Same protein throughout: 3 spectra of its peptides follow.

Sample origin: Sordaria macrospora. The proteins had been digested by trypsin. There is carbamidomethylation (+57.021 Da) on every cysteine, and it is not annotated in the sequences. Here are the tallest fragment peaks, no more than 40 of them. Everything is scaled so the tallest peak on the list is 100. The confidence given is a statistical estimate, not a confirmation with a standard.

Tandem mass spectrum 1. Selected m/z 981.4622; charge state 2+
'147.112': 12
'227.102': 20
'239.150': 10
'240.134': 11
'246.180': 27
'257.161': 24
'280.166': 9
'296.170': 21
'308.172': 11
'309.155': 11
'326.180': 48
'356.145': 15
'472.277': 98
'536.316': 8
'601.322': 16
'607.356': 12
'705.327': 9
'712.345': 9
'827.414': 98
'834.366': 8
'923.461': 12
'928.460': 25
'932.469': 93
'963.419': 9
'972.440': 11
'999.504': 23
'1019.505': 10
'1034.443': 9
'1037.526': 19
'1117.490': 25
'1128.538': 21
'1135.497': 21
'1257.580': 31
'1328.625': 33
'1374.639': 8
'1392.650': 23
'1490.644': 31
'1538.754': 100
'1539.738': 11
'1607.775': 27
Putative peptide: KQS[+79.9663]PLAEEATPEEPEVK - 99%
Peak labels:
'147.112': 12 [y1]
'227.102': 20 [PE internal]
'239.150': 10 [b2-18]
'240.134': 11 [b2-17]
'246.180': 27 [y2]
'257.161': 24 [b2]
'280.166': 9 [unknown]
'296.170': 21 [unknown]
'308.172': 11 [unknown]
'309.155': 11 [unknown]
'326.180': 48 [b3-98]
'356.145': 15 [PEE internal]
'472.277': 98 [y4]
'536.316': 8 [b5-98]
'601.322': 16 [y5]
'607.356': 12 [b6-98]
'705.327': 9 [b6]
'712.345': 9 [y6-18]
'827.414': 98 [y7]
'834.366': 8 [b7]
'923.461': 12 [unknown]
'928.460': 25 [y8]
'932.469': 93 [precursor-98^2+]
'963.419': 9 [b8]
'972.440': 11 [precursor-18^2+]
'999.504': 23 [y9]
'1019.505': 10 [unknown]
'1034.443': 9 [b9]
'1037.526': 19 [b10-98]
'1117.490': 25 [b10-18]
'1128.538': 21 [y10]
'1135.497': 21 [b10]
'1257.580': 31 [y11]
'1328.625': 33 [y12]
'1374.639': 8 [unknown]
'1392.650': 23 [b13-98]
'1490.644': 31 [b13]
'1538.754': 100 [y14]
'1539.738': 11 [unknown]
'1607.775': 27 [y15-98]

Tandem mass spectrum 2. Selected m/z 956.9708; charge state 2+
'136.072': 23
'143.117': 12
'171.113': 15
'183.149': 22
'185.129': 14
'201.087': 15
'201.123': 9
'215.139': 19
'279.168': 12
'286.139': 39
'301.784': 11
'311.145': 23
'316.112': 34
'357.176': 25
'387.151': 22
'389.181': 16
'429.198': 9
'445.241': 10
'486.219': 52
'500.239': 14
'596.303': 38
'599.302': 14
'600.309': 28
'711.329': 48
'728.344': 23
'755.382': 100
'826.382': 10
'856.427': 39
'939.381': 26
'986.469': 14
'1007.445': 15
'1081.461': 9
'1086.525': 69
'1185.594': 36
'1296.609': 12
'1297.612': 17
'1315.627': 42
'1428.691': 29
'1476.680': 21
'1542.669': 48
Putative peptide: AVDAEIEVTETPNQFLH - 99%
Peak labels:
'136.072': 23 [unknown]
'143.117': 12 [a2]
'171.113': 15 [b2]
'183.149': 22 [unknown]
'185.129': 14 [unknown]
'201.087': 15 [AE internal]
'201.123': 9 [VT internal]
'215.139': 19 [unknown]
'279.168': 12 [unknown]
'286.139': 39 [b3]
'301.784': 11 [unknown]
'311.145': 23 [unknown]
'316.112': 34 [DAE internal]
'357.176': 25 [b4]
'387.151': 22 [unknown]
'389.181': 16 [unknown]
'429.198': 9 [DAEI internal]
'445.241': 10 [unknown]
'486.219': 52 [b5]
'500.239': 14 [unknown]
'596.303': 38 [unknown]
'599.302': 14 [b6]
'600.309': 28 [PNQFL internal]
'711.329': 48 [unknown]
'728.344': 23 [b7]
'755.382': 100 [y6]
'826.382': 10 [unknown]
'856.427': 39 [y7]
'939.381': 26 [unknown]
'986.469': 14 [unknown]
'1007.445': 15 [unknown]
'1081.461': 9 [unknown]
'1086.525': 69 [y9]
'1185.594': 36 [y10]
'1296.609': 12 [y11-18]
'1297.612': 17 [y11-17]
'1315.627': 42 [unknown]
'1428.691': 29 [unknown]
'1476.680': 21 [unknown]
'1542.669': 48 [unknown]

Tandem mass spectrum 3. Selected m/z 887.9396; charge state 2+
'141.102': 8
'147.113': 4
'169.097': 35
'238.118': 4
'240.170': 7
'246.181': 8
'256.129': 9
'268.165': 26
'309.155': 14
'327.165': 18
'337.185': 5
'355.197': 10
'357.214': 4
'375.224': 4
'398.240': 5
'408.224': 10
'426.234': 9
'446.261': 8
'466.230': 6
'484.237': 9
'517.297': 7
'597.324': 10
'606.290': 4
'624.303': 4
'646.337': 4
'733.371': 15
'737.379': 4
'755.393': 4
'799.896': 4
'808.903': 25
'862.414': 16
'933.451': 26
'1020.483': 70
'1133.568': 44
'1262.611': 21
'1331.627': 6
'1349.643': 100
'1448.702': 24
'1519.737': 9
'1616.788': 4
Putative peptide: SAPAVSELSAESEAAEVK - 99%
Peak labels:
'141.102': 8 [AP-28 internal]
'147.113': 4 [y1]
'169.097': 35 [AP internal]
'238.118': 4 [b3-18]
'240.170': 7 [unknown]
'246.181': 8 [y2]
'256.129': 9 [b3]
'268.165': 26 [PAV internal]
'309.155': 14 [b4-18]
'327.165': 18 [b4]
'337.185': 5 [unknown]
'355.197': 10 [PAVS internal]
'357.214': 4 [y3-18]
'375.224': 4 [y3]
'398.240': 5 [a5]
'408.224': 10 [b5-18]
'426.234': 9 [b5]
'446.261': 8 [y4]
'466.230': 6 [unknown]
'484.237': 9 [PAVSE internal]
'517.297': 7 [y5]
'597.324': 10 [PAVSEL internal]
'606.290': 4 [unknown]
'624.303': 4 [b7-18]
'646.337': 4 [y6]
'733.371': 15 [y7]
'737.379': 4 [b8-18]
'755.393': 4 [b8]
'799.896': 4 [y16-18^2+]
'808.903': 25 [y16^2+]
'862.414': 16 [y8]
'933.451': 26 [y9]
'1020.483': 70 [y10]
'1133.568': 44 [y11]
'1262.611': 21 [y12]
'1331.627': 6 [y13-18]
'1349.643': 100 [y13]
'1448.702': 24 [y14]
'1519.737': 9 [y15]
'1616.788': 4 [y16]

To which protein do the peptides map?
Uncharacterized protein (SMACR_08204, A0A8S8ZES2).

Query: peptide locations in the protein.
KQSPLAEEATPEEPEVK (256-272), SAPAVSELSAESEAAEVK (401-418), AVDAEIEVTETPNQFLH (431-447).

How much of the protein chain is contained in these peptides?
52 of 639 residues; coverage 8%.